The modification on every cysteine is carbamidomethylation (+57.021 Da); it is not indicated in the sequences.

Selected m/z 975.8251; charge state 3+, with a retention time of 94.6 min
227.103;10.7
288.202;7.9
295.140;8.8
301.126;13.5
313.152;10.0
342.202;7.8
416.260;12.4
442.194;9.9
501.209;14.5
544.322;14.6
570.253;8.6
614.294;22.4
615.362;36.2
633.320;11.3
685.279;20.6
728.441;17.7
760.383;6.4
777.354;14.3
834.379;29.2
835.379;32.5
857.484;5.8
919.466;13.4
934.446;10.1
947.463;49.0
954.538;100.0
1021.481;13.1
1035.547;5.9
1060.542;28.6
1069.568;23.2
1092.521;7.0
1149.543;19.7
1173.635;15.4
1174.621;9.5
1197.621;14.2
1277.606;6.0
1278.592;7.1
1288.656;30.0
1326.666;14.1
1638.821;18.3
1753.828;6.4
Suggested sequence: EVWQLHLGAIDTLTAQGASVSDSEIER
Match probability: 0.90
Elemental formula: C126H201N35O45; Error: +0.6 ppm; Explained intensity: 14%; Bond coverage: 7 of 26; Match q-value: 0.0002; Neutral mass: 2924.453 Da
What each peak is: {"835.379": "y7+", "1149.543": "y11+", "1021.481": "y9+", "633.320": "y5+", "934.446": "y8+", "1092.521": "y10+", "1277.606": "y12+"}
Looks chimeric with: HYAEIYGILLDPSQEQDPEIAQQLR (3+, m/z 976.16): y2+ 288.202, y3+ 416.260, b4+ 501.209, y4+ 544.322, b5+ 614.294, y5+ 615.362, y6+ 728.441, b6+ 777.354, b7+ 834.379, y7+ 857.484, b8+ 947.463, y8+ 954.538, b9+ 1060.542, y9+ 1069.568, b10+ 1173.635, y10+ 1197.621, b11+ 1288.656, y11+ 1326.666, y14+ 1638.821, y15+ 1753.828

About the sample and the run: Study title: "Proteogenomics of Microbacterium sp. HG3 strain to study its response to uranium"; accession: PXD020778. This sample is of Microbacterium sp. origin. Sample conditions: strain: HG3. Proteins were digested with trypsin. Spectra from Q Exactive HF.